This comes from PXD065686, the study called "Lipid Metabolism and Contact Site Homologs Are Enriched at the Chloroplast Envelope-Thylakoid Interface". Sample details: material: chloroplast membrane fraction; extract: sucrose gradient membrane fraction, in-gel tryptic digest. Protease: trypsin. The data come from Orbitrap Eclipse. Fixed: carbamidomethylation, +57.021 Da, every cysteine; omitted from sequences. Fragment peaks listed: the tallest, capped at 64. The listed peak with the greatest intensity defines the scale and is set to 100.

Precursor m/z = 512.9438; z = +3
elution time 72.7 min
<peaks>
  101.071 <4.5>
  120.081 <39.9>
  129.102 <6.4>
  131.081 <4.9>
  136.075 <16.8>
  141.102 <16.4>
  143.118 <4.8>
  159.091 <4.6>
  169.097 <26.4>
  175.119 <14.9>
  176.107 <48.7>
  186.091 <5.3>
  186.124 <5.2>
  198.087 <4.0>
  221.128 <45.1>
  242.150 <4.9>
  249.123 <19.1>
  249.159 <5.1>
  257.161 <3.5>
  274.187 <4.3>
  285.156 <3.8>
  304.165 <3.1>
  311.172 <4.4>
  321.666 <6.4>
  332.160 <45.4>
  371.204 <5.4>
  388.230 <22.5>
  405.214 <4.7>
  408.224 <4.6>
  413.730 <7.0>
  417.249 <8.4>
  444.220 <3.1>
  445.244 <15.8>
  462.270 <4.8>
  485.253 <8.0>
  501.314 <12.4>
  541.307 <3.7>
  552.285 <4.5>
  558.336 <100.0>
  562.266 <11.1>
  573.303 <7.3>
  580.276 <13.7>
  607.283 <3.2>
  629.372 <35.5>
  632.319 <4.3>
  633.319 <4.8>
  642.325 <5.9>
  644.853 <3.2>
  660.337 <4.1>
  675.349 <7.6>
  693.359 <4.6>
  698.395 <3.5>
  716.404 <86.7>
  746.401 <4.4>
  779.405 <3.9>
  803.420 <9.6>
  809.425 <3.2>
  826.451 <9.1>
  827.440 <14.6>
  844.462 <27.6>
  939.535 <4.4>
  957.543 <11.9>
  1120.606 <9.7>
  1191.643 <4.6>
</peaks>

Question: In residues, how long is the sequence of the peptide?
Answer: 14 residues.

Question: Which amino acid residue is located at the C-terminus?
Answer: Arginine, symbol R.

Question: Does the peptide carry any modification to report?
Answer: Nope.

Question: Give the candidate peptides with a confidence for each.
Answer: FTPAYLQSAGLNVR, 0.99

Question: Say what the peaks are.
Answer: [(175.12, "y1"), (274.19, "y2"), (388.23, "y3"), (501.31, "y4"), (558.34, "y5"), (629.37, "y6"), (716.40, "y7"), (844.46, "y8"), (957.54, "y9"), (1120.61, "y10"), (1191.64, "y11"), (644.85, "y12^2+"), (249.12, "b2"), (580.28, "b5"), (693.36, "b6"), (257.16, "y2-17"), (371.20, "y3-17"), (541.31, "y5-17"), (698.40, "y7-18"), (826.45, "y8-18"), (827.44, "y8-17"), (413.73, "y8-18^2+"), (939.54, "y9-18"), (562.27, "b5-18"), (675.35, "b6-18"), (221.13, "a2"), (552.29, "a5"), (141.10, "internal-PA-28"), (169.10, "internal-PA"), (242.15, "internal-LQ"), (285.16, "internal-GLN"), (332.16, "internal-PAY"), (405.21, "internal-YLQ"), (445.24, "internal-PAYL"), (573.30, "internal-PAYLQ"), (660.34, "internal-PAYLQS"), (101.07, "imm Q"), (120.08, "imm F"), (136.08, "imm Y")]

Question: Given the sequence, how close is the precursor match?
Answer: That is an error of 0.0 ppm, since the calculated m/z is 512.9438.

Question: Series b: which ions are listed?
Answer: b2, b5 and b6.